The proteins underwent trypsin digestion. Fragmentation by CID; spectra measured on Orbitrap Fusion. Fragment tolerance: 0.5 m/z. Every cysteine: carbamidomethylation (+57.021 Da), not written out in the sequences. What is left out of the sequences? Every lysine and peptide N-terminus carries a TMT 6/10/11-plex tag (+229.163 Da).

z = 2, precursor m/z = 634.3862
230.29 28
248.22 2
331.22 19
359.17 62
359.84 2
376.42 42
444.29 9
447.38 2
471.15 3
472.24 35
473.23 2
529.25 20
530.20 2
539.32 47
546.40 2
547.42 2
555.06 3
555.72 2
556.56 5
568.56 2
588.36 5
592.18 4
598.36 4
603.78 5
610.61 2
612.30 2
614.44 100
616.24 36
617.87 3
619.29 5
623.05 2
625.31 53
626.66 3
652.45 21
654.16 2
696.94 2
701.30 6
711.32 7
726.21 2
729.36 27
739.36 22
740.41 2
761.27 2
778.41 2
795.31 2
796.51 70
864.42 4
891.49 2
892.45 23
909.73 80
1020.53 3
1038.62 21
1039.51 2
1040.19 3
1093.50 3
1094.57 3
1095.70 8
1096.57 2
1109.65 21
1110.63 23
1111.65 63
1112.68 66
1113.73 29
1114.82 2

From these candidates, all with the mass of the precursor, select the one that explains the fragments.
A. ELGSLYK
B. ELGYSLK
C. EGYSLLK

A, peptide ELGSLYK. Matched b and y ions: 12 for A, 8 for B and 4 for C.

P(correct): 99%
Peaks accounted for: 909.73 y6 | 796.51 y5 | 359.17 b1 | 625.31 p-H2O^2 | 539.32 y2 | 376.42 y1 | 616.24 b4 | 472.24 b2 | 729.36 b5 | 892.45 b6 | 739.36 y4 | 652.45 y3 | 529.25 b3 | 331.22 a1 | 444.29 a2 | 711.32 b5-H2O | 588.36 a4 | 598.36 b4-H2O | 864.42 a6 | 530.20 b3 isotope | 473.23 b2 isotope | 891.49 y6-H2O | 740.41 y4 isotope | 778.41 y5-H2O